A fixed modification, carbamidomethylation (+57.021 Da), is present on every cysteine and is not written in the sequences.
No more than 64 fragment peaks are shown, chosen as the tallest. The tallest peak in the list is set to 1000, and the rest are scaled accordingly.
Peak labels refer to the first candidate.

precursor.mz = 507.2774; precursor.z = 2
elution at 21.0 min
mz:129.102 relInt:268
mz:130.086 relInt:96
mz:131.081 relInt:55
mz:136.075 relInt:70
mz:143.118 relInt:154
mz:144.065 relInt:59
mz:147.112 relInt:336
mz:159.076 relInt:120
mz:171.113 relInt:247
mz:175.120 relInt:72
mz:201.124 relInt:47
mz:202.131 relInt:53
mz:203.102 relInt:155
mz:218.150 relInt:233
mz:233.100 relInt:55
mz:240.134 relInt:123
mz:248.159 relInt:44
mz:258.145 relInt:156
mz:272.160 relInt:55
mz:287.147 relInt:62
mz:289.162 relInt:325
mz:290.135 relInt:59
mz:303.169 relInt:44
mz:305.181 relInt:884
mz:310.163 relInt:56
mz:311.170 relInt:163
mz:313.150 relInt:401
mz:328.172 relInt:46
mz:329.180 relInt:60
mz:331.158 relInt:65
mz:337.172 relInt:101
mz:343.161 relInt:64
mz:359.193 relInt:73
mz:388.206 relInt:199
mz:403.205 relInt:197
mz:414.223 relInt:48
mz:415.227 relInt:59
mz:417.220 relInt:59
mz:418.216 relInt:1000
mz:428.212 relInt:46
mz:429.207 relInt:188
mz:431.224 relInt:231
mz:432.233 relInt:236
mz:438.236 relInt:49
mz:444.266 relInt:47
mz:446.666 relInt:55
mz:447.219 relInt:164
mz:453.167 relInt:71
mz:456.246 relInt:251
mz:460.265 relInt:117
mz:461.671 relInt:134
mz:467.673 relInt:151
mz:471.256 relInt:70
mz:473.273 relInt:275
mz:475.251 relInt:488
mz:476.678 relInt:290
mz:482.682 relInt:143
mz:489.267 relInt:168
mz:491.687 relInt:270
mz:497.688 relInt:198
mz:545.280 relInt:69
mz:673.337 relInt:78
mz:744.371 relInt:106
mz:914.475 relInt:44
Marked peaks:
129.102	a2
175.120	y1
337.172	y6^2
417.220	y4
545.280	y5
673.337	y6
744.371	y7
914.475	y9
Assignment: VGLAQQNAGR
Confidence: good, 90%
Competing matches: none close
PTMs: none; Elemental formula: C41H72N16O14; Share of listed intensity explained: 8%; Bond coverage: 6 of 9; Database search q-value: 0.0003; Observed mass: 1012.540 Da; Stretches of unproven order: G2-L3, N7-G9

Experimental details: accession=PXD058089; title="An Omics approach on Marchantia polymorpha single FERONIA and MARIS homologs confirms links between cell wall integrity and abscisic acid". This one is from Marchantia polymorpha. Recorded for this sample: run type: fraction series; material: thallus with rhizoids; pooled conditions: Tak-1, Tak-2, Mpfer-1, Mpmri-1; extract: strong cation exchange fractionation; fraction: SCX fraction 7. Digestion enzyme: trypsin. Instrument = Q Exactive Plus; fragmentation = HCD.